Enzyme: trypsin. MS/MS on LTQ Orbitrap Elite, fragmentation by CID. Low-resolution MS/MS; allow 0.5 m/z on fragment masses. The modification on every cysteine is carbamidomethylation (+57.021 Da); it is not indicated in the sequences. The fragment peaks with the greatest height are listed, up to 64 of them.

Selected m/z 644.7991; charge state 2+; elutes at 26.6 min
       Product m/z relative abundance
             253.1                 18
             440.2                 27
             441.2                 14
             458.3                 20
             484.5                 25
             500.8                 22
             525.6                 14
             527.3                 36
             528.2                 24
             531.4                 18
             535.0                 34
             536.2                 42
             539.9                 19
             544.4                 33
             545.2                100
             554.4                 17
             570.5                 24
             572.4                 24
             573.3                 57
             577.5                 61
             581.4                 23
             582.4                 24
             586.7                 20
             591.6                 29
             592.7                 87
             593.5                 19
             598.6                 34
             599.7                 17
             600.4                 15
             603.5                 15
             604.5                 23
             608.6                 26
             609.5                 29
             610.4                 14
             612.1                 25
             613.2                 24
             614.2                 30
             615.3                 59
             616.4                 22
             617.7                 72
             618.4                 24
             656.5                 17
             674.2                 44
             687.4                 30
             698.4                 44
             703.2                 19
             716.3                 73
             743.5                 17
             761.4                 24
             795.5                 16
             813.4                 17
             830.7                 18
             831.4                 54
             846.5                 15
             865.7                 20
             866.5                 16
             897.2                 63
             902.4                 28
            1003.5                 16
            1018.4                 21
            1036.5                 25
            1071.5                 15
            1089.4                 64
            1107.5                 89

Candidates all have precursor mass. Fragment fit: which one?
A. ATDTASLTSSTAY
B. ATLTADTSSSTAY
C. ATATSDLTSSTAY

ATLTADTSSSTAY, listed as B.

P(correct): 0.99
Peak identities: y(2) (253.1); b(5)-H2O (440.2); y(4) (441.2); b(5) (458.3); y(5) (528.2); b(6) (573.3); y(6) (615.3); y(6) isotope (616.4); b(7) (674.2); y(7) (716.3); b(8) (761.4); y(8) (831.4); y(9) (902.4); y(10) (1003.5); b(11)-H2O (1018.4); b(11) (1036.5); b(12) (1107.5)